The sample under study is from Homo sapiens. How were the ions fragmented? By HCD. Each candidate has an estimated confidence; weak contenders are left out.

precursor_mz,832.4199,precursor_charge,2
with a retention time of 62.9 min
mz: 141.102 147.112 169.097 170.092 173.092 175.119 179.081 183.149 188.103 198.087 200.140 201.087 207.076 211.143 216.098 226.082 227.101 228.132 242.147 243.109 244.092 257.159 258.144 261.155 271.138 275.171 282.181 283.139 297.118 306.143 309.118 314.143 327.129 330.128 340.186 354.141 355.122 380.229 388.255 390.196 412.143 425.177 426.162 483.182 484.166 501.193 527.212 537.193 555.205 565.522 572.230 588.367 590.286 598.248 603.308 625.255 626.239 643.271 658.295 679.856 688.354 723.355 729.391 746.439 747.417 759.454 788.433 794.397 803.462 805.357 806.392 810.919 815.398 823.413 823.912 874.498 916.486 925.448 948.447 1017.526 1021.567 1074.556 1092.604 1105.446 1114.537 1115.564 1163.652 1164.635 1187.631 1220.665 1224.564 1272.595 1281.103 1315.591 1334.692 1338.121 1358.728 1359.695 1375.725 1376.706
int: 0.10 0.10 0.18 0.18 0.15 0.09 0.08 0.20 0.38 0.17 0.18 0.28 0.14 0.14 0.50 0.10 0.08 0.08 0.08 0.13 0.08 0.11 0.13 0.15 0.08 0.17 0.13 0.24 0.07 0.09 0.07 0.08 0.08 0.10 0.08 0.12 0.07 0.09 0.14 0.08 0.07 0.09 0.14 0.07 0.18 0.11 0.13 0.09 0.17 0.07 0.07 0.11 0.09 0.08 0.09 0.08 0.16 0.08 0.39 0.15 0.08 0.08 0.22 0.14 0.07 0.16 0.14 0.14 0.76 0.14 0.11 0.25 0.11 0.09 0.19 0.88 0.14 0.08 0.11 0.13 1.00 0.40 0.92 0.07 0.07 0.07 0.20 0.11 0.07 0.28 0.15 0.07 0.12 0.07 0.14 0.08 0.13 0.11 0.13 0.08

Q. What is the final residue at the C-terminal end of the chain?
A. K (lysine).

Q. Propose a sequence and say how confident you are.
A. AEENGAAFAGGTSLIQK (prob. 0.99)

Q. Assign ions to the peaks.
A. y1 = 147.112, a2 = 173.092, internal GGT-H2O = 198.087, b2 = 201.087, internal GGT = 216.098, internal EN-H2O = 226.082, internal IQ = 242.147, internal NGA = 243.109, internal EN = 244.092, y2-H2O = 257.159, y2-NH3 = 258.144, y2 = 275.171, internal NGAA = 314.143, b3 = 330.128, y3 = 388.255, b4-H2O = 426.162, b5-H2O = 483.182, b5-NH3 = 484.166, b5 = 501.193, b6-NH3 = 555.205, b6 = 572.230, y5 = 588.367, b7-H2O = 625.255, b7-NH3 = 626.239, b7 = 643.271, y7 = 746.439, y8 = 803.462, precursor-H2O 2+ = 823.413, precursor-NH3 2+ = 823.912, y9 = 874.498, y10 = 1021.567, y11 = 1092.604, y12 = 1163.652, y13 = 1220.665

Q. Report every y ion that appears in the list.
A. y1, y2, y3, y5, y7, y8, y9, y10, y11, y12 and y13.

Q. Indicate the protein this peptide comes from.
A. Large ribosomal subunit protein uL1m (MRPL1, Q9BYD6), residues 170 to 186.